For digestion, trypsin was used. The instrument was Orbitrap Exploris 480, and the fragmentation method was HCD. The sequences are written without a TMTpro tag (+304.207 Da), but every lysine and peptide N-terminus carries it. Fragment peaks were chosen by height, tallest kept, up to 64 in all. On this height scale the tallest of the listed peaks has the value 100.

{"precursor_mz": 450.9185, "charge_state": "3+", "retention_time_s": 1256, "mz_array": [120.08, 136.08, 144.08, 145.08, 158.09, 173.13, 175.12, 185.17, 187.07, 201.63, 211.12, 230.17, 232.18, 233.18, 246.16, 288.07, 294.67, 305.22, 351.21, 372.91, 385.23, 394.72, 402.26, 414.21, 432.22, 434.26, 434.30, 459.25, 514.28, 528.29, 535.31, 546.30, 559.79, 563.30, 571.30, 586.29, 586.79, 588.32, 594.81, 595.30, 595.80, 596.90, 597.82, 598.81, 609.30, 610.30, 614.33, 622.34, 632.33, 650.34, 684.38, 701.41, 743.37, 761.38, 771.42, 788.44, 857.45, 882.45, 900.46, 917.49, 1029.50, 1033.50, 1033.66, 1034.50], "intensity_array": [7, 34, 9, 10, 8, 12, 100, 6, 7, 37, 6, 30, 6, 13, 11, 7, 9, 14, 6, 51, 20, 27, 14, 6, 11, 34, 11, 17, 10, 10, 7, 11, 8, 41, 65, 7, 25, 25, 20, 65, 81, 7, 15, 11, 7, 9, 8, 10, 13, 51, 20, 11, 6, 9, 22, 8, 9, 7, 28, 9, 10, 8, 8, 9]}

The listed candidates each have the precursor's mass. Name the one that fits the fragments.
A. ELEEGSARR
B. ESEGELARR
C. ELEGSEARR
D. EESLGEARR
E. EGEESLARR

D fits best. In terms of matched b and y ions, the counts are 7 for A, 9 for B, 6 for C, 14 for D and 6 for E.

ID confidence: very strong
Fragment annotation: y1 = 175.12, y3 = 402.26, y3^2+ = 201.63, y5 = 588.32, y5^2+ = 294.67, y6 = 701.41, y6^2+ = 351.21, y7 = 788.44, y7^2+ = 394.72, y8 = 917.49, y8^2+ = 459.25, b1 = 434.26, b2 = 563.30, b3 = 650.34, y1-17 = 158.09, y3-17 = 385.23, y4-17 = 514.28, y5-17 = 571.30, y6-17 = 684.38, y7-17 = 771.42, y8-17 = 900.46, b3-18 = 632.33, a2 = 535.31, a3 = 622.34, int(GE) = 187.07, int(GEAR) = 414.21, tag ion = 305.22